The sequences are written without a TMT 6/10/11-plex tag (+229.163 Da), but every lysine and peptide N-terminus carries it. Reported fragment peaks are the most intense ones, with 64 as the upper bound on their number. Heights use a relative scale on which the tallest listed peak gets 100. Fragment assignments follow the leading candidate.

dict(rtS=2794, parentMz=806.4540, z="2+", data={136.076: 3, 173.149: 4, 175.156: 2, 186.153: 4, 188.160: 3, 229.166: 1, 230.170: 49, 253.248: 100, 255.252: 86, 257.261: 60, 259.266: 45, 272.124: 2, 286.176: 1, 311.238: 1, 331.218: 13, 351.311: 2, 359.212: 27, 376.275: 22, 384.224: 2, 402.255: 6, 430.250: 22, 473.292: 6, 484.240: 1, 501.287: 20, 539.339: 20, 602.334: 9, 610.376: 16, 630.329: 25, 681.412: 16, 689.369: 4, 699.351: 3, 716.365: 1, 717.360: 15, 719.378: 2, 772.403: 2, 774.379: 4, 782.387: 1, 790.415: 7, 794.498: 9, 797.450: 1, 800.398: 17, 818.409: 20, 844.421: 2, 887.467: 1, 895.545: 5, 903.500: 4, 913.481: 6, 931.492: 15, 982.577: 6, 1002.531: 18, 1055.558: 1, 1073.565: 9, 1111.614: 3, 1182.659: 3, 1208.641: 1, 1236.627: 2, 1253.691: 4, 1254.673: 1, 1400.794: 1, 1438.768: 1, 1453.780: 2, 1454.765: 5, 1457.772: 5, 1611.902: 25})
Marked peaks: 230.170 (cleaved tag); 359.212 (b1+); 1611.902 (precursor+); 630.329 (b4+); 376.275 (y1+); 430.250 (b2+); 818.409 (b6+); 501.287 (b3+); 539.339 (y2+); 1002.531 (b8+); 800.398 (b6-H2O+); 610.376 (y3+); 681.412 (y4+); 931.492 (b7+); 717.360 (b5+); 331.218 (a1+); 1073.565 (b9+); 794.498 (y5+); 602.334 (a4+); 790.415 (a6+); 982.577 (y7+); 402.255 (a2+); 473.292 (a3+); 913.481 (b7-H2O+); 895.545 (y6+); 903.500 (a7+); 689.369 (a5+); 1253.691 (y10+); 1182.659 (y9+); 136.076 (imm(Y)); 1111.614 (y8+); 699.351 (b5-H2O+); 272.124 (internal-AAE); 1236.627 (b10+); 1055.558 (b9-H2O+); 1208.641 (a10+); 286.176 (internal-TLA); 797.450 (precursor-H2O++)
Peptide candidates:
- EAAESTLAAYK [0.99]
Formula: C66[13C]8H120N14[15N]2O23 | Calculated mass: 1610.8921 Da | Precursor mass error: +0.8 ppm | Intensity explained: 56% | Backbone bonds with an ion: 10 of 10 | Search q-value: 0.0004 | Measured neutral mass: 1610.893 Da

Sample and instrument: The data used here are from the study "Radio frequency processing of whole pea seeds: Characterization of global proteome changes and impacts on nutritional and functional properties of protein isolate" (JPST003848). The biological material was derived from Lathyrus oleraceus subsp. oleraceus. The sample: material: seed protein isolate. Peptides were generated by digestion with trypsin. Source instrument: Q Exactive.